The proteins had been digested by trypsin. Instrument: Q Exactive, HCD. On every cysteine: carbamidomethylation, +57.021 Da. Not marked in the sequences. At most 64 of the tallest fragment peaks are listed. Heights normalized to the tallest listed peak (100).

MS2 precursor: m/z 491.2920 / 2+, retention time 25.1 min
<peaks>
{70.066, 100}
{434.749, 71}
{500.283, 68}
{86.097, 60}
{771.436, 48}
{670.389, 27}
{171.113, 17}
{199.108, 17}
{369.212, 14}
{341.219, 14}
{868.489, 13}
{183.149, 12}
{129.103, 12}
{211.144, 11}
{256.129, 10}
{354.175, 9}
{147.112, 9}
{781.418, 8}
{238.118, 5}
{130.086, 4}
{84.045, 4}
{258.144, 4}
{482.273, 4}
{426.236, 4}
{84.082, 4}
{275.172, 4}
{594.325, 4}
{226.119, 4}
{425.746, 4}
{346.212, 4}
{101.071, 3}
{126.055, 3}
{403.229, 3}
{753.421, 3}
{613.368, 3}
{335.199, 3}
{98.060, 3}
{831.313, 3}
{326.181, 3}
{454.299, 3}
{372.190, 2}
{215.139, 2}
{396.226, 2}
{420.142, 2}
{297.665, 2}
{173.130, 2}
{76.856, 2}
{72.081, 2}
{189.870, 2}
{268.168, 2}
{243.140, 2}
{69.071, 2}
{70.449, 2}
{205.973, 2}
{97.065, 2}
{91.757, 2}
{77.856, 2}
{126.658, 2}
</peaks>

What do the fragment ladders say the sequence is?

Precursor at m/z 491.2920 and 2+, hence neutral mass 980.569 Da.

We read the y series from the C-terminus, starting from water plus a proton (19.018):
y1 147.112: +128.094 = K
y2 275.172: +128.060 = Q
y3 346.212: +71.040 = A
y4 403.229: +57.017 = G
y5 500.283: +97.054 = P
y6 613.368: +113.085 = L/I
y7 670.389: +57.021 = G
y8 771.436: +101.047 = T
y9 868.489: +97.053 = P
Delta mass, final y ion to intact peptide (MH+): 113.09 = L/I

From the N-terminus, the b series, with one proton (1.007) as its origin:
b2 211.144: +210.137 = possibly L/I + P
b4 369.212: +158.068 = possibly A + S, or G + T

This spectrum was matched to IPTGLPGAQK, which has a computed mass of 980.565 Da. The ladders do not distinguish L from I.

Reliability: 0.99
Interpreted peaks: 70.07 (immonium P), 84.05 (immonium Q-NH3), 84.08 (immonium K-NH3), 86.10 (immonium L/I), 101.07 (immonium Q), 129.10 (y1-H2O), 130.09 (y1-NH3), 147.11 (y1), 171.11 (GL internal), 183.15 (a2), 199.11 (PT internal), 211.14 (b2), 226.12 (PGA internal), 238.12 (PTG-H2O internal), 256.13 (PTG internal), 258.14 (y2-NH3), 268.17 (GLP internal), 275.17 (y2), 341.22 (a4), 346.21 (y3), 354.18 (PGAQ internal), 369.21 (b4), 403.23 (y4), 425.75 (y9-H2O 2+), 426.24 (y9-NH3 2+), 434.75 (y9 2+), 500.28 (y5), 613.37 (y6), 670.39 (y7), 753.42 (y8-H2O), 771.44 (y8), 868.49 (y9)